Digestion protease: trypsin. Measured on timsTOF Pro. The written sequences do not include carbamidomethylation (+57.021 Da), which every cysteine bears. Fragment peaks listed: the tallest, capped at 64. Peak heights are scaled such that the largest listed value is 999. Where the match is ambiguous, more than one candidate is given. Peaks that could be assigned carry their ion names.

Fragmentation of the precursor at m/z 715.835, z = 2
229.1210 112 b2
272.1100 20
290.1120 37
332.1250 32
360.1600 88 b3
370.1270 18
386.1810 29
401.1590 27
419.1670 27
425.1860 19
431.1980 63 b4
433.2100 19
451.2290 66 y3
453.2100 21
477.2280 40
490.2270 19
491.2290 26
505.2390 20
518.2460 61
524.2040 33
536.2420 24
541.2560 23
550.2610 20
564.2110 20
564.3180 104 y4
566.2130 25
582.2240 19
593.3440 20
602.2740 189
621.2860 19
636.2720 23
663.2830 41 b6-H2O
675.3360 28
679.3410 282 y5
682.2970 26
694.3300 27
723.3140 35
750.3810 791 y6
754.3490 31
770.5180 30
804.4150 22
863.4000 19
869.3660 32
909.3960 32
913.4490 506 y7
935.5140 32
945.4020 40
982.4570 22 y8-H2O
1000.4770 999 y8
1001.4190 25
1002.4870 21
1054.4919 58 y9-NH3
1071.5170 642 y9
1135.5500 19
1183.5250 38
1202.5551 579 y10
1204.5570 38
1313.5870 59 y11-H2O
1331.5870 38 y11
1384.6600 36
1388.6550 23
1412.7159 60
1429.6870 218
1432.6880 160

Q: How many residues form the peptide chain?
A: It has 12 residues.

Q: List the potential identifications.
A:
#1 VEMASYADLFER - 99%

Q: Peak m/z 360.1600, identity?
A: The peak at m/z 360.1600 is b3: the first 3 residues (VEM), charge 1+.